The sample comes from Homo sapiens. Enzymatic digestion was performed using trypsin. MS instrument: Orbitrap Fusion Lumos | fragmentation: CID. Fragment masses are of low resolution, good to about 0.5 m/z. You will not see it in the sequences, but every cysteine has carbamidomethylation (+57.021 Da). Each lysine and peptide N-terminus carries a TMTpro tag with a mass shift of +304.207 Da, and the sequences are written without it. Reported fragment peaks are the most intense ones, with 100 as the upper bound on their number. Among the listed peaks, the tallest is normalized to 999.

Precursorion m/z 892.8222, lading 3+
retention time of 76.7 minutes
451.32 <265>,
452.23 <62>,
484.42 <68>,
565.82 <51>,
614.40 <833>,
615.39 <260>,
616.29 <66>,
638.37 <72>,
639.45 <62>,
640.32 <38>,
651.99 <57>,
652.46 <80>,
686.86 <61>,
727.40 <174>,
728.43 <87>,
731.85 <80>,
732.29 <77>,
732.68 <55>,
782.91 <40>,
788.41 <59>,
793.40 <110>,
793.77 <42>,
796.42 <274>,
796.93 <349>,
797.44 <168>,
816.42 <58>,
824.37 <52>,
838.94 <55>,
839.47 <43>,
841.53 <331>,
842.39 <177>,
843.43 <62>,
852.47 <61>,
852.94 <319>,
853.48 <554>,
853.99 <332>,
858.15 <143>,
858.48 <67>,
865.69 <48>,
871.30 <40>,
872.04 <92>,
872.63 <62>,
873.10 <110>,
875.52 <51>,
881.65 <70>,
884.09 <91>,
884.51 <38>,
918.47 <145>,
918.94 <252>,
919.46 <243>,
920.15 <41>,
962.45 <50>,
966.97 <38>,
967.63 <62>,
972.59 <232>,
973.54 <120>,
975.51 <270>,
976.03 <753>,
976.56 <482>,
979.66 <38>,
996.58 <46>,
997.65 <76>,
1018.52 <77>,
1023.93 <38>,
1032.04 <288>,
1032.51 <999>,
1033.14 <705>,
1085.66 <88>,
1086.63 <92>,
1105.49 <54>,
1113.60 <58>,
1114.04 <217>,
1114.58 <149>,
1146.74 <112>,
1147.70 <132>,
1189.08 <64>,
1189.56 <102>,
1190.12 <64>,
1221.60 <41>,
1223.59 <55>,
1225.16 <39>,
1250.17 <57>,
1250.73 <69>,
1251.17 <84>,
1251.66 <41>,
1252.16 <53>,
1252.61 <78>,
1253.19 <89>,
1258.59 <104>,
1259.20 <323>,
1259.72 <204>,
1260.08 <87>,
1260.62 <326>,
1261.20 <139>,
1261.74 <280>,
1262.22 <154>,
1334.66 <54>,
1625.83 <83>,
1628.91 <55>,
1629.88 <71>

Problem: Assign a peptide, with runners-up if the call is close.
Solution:
1. TKEYTACELMNIYK 99%

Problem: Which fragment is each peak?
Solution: 1032.51 b12 2+, 614.40 y2, 841.53 y4, 852.94 b9 2+, 796.42 b8 2+, 975.51 b11 2+, 451.32 y1, 615.39 y2 isotope, 918.94 b10 2+, 972.59 y5, 1114.04 b13 2+, 842.39 y4 isotope, 727.40 y3, 973.54 y5 isotope, 1085.66 y6, 728.43 y3 isotope, 731.85 b7 2+, 484.42 b3 2+, 967.63 b3, 452.23 y1 isotope, 651.99 b6 2+, 565.82 b4 2+

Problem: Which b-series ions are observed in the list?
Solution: b3, b4, b6, b7, b8, b9, b10, b11, b12 and b13.

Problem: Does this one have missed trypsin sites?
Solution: Yes, 1: after K2.

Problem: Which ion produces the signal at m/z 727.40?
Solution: At m/z 727.40 the ion is y3, which denotes the last 3 residues (IYK), charge 1+.

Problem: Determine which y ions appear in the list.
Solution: y1, y2, y3, y4, y5 and y6.